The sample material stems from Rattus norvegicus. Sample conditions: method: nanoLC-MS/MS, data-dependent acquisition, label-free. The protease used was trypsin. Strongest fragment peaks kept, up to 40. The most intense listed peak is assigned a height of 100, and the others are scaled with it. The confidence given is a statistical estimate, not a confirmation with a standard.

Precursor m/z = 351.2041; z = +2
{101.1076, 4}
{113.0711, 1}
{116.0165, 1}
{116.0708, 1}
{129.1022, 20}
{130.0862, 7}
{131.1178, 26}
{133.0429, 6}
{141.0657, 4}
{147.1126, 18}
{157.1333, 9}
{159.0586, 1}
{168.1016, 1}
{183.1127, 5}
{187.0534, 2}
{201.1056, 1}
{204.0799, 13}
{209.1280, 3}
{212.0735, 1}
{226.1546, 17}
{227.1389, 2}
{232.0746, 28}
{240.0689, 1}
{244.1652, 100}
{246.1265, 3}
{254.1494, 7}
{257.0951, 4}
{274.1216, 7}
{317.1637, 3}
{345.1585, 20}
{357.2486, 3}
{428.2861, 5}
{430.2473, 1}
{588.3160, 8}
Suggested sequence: MAAAPLK
Estimated confidence: 0.55
Other possibilities: MAAALPK [0.25]; something unlisted [0.20]
Two adjacent residues could be the other way round.
Neutral mass: 700.394 Da
Annotation under the best match: y1 at 147.1126 | y3 at 357.2486 | y4 at 428.2861 | b3 at 274.1216 | b4 at 345.1585 | y1-H2O at 129.1022 | y1-NH3 at 130.0862 | a3 at 246.1265 | a4 at 317.1637 | imm. K at 101.1076